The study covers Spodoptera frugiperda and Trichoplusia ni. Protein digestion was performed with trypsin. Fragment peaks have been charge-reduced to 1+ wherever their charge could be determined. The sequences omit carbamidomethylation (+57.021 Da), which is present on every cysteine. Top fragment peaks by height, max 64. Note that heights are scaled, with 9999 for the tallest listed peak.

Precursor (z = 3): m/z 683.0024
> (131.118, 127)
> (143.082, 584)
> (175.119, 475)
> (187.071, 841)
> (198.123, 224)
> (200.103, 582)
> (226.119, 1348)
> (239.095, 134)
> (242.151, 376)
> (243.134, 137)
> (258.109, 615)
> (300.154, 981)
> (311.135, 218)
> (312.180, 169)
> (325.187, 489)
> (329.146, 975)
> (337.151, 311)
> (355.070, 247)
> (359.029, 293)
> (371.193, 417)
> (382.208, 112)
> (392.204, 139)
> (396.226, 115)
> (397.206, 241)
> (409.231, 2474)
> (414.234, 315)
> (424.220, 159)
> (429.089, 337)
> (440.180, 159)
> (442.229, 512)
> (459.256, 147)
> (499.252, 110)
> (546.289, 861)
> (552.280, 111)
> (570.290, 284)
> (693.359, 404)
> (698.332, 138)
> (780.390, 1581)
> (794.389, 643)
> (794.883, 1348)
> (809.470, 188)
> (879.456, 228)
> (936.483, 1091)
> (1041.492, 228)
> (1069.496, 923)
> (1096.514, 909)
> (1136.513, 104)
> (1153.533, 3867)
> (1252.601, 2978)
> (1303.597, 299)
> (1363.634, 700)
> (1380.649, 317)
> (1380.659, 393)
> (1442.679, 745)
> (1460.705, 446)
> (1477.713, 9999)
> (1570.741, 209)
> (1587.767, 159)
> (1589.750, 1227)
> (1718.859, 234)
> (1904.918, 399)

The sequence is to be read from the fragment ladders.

From precursor m/z 683.0024 and charge 3+, the neutral mass comes to 2045.985 Da.

y ladder (C-terminus first), start = water + proton (19.018):
y1 175.119: +156.101 = R
y2 312.180: +137.061 = H
y3 409.231: +97.051 = P
y4 546.289: +137.058 = H
y5 693.359: +147.070 = F
y6 780.390: +87.031 = S
y7 879.456: +99.066 = V
y8 936.483: +57.027 = G
y9 1096.514: +160.031 = C(+57.02)
y10 1153.533: +57.019 = G
y11 1252.601: +99.068 = V
y12 1380.659: +128.058 = Q
y13 1477.713: +97.054 = P
y15 1718.859: +241.146 = perhaps L/I + Q (order unknown)
y17 1904.918: +186.059 = perhaps A + D, or E + G (order unknown)
Delta (MH+ - last y): 142.07 = tentatively A + A

The b series goes from the N-terminus, and its starting value is a proton (1.007):
b2 143.082: +142.075 = tentatively A + A
b3 200.103: +57.021 = G
b4 329.146: +129.043 = E
b5 442.229: +113.083 = L/I
b6 570.290: +128.061 = Q

These steps get as far as <142.075>GELQPQVGCGVSFHPHR, leaving the gaps open. Any L could be I.

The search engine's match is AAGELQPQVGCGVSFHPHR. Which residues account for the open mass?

Gap 142.075 -> AA (142.074)
Calculated mass 2045.985 Da; observed 2045.985 Da.

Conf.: 99%
Identified fragments: 1477.71 is y13 | 1153.53 is y10 | 1252.60 is y11 | 409.23 is y3 | 780.39 is y6 | 226.12 is internal QP | 794.88 is y14-NH3(2+) | 936.48 is y8 | 300.15 is internal GEL | 329.15 is b4 | 1096.51 is y9 | 546.29 is y4 | 187.07 is internal GE | 1363.63 is y12-NH3 | 794.39 is y14-H2O(2+) | 258.11 is internal AGE | 143.08 is b2 | 200.10 is b3 | 442.23 is b5 | 325.19 is internal PQV | 175.12 is y1 | 371.19 is internal ELQ | 693.36 is y5 | 1904.92 is y17 | 1380.66 is y12 | 242.15 is internal LQ | 414.23 is a5 | 570.29 is b6 | 1718.86 is y15 | 879.46 is y7 | 198.12 is internal QP-CO | 311.14 is b4-H2O | 312.18 is y2 | 1587.77 is y14-H2O | 424.22 is b5-H2O | 392.20 is y3-NH3 | 243.13 is internal EL | 382.21 is internal PQVG | 552.28 is b6-H2O | 1136.51 is y10-NH3